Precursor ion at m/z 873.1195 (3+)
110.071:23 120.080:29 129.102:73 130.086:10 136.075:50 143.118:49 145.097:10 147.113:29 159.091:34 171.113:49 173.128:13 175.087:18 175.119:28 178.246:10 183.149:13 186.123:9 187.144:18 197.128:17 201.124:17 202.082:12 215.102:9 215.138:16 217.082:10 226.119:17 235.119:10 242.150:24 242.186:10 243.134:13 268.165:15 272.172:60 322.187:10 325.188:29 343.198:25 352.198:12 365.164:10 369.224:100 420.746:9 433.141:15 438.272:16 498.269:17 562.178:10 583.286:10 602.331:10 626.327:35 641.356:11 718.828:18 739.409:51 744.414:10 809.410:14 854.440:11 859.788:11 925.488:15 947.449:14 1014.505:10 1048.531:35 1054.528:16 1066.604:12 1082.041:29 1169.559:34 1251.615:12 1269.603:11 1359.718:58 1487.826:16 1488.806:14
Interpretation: GLATLEDGMEIKPLTPAQYEEALK
Estimated confidence: 90%
Other possibilities: -
Formula: C116H189N27O39S
Bonds covered: 7 of 23
Measured neutral mass: 2616.337 Da
Assignments: 129.10 = y1-H2O; 1359.72 = y12; 136.08 = immonium Y; 171.11 = b2; 143.12 = a2; 1048.53 = y9; 325.19 = b4-H2O; 147.11 = y1; 343.20 = b4; 242.15 = b3; 438.27 = b5-H2O; 1487.83 = y13; 433.14 = int. EDGM; 242.19 = y2-H2O; 744.41 = y13^2+; 130.09 = y1-NH3
Likely interfering peptide: WTDKVMELMDTVDEWIQEPPR, charge 3, m/z 873.41; its peaks: 175.12 = y1; 272.17 = y2; 369.22 = y3; 498.27 = y4; 626.33 = y5; 739.41 = y6; 925.49 = y7; 1054.53 = y8; 1169.56 = y9

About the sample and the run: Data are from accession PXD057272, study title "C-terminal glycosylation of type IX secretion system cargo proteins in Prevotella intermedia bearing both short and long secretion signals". Taxon: Prevotella intermedia ATCC 25611 = DSM 20706. The sample: strain: ATCC 25611; medium: brain-heart infusion and tryptic soy broth with hemin, vitamin K and cysteine; time: 24 h growth. The sample was digested using trypsin. The instrument used was Orbitrap Fusion Lumos.